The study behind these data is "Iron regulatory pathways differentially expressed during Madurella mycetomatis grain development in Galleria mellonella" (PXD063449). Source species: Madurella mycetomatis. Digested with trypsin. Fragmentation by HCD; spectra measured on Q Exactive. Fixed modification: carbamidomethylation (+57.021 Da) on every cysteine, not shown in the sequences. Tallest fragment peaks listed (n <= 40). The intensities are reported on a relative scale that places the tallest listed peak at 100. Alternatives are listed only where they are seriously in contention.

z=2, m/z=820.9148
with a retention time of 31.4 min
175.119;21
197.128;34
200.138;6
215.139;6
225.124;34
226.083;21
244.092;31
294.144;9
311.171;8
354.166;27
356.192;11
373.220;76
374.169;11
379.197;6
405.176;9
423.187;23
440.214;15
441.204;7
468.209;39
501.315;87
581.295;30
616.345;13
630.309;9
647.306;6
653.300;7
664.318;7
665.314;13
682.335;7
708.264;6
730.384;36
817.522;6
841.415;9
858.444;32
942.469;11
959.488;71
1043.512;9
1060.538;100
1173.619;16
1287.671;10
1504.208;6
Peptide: (pyro)-QIENLTTQNDKPTR
Conf.: 99%
Calculated monoisotopic mass: 1639.8166 Da | Precursor mass error: -0.9 ppm | Protein match: peptidylprolyl isomerase (MMYC01_201904, A0A175WBJ4) | Position in protein: 155-168 | Protein's organism: Madurella mycetomatis | Order not fixed by the main ion series: Q1-I2, P12-T13
Marked peaks: 175.119 y1; 373.220 y3; 501.315 y4; 616.345 y5; 730.384 y6; 858.444 y7; 959.488 y8; 1060.538 y9; 1173.619 y10; 1287.671 y11; 225.124 b2; 354.166 b3; 468.209 b4; 581.295 b5; 682.335 b6; 356.192 y3-NH3; 841.415 y7-NH3; 942.469 y8-NH3; 1043.512 y9-NH3; 665.314 b6-NH3; 197.128 a2; 440.214 a4; 215.139 LT internal; 226.083 EN-H2O internal; 244.092 EN internal